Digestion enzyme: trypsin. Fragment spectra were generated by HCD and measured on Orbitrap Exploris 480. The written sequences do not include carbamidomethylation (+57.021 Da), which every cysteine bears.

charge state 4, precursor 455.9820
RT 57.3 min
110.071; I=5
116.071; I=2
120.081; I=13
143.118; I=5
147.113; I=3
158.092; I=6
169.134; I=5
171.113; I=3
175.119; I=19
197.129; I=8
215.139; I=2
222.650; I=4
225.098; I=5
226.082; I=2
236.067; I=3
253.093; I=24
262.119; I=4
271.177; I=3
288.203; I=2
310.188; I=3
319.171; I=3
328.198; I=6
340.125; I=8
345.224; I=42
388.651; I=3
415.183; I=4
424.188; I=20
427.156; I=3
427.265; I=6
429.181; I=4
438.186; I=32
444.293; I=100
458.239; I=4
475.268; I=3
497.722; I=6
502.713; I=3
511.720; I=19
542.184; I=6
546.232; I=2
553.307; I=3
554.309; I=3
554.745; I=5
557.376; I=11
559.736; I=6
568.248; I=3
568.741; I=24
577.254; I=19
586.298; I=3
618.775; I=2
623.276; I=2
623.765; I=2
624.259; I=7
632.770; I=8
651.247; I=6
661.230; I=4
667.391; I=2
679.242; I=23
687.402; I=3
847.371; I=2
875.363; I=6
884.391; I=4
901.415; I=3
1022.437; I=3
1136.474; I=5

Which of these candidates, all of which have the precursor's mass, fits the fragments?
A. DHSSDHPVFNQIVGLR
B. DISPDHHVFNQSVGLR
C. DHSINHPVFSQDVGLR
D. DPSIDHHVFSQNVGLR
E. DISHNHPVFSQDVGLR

A
The matched b and y ions number 19 for A, 6 for B, 7 for C, 6 for D and 5 for E.

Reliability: 0.99
Assignments: 175.12 = y(1) | 288.20 = y(2) | 345.22 = y(3) | 444.29 = y(4) | 222.65 = y(4)²⁺ | 557.38 = y(5) | 253.09 = b(2) | 340.13 = b(3) | 427.16 = b(4) | 542.18 = b(5) | 679.24 = b(6) | 388.65 = b(7)²⁺ | 875.36 = b(8) | 438.19 = b(8)²⁺ | 1022.44 = b(9) | 511.72 = b(9)²⁺ | 1136.47 = b(10) | 568.74 = b(10)²⁺ | 632.77 = b(11)²⁺ | 158.09 = y(1)-NH3 | 271.18 = y(2)-NH3 | 328.20 = y(3)-NH3 | 427.27 = y(4)-NH3 | 661.23 = b(6)-H2O | 429.18 = b(8)-H2O²⁺ | 502.71 = b(9)-H2O²⁺ | 559.74 = b(10)-H2O²⁺ | 623.77 = b(11)-H2O²⁺ | 624.26 = b(11)-NH3²⁺ | 225.10 = a(2) | 651.25 = a(6) | 847.37 = a(8) | 143.12 = internal GL-CO | 169.13 = internal PV-CO | 171.11 = internal GL | 197.13 = internal PV | 262.12 = internal FN | 458.24 = internal PVFN | 586.30 = internal PVFNQ | 110.07 = imm H | 120.08 = imm F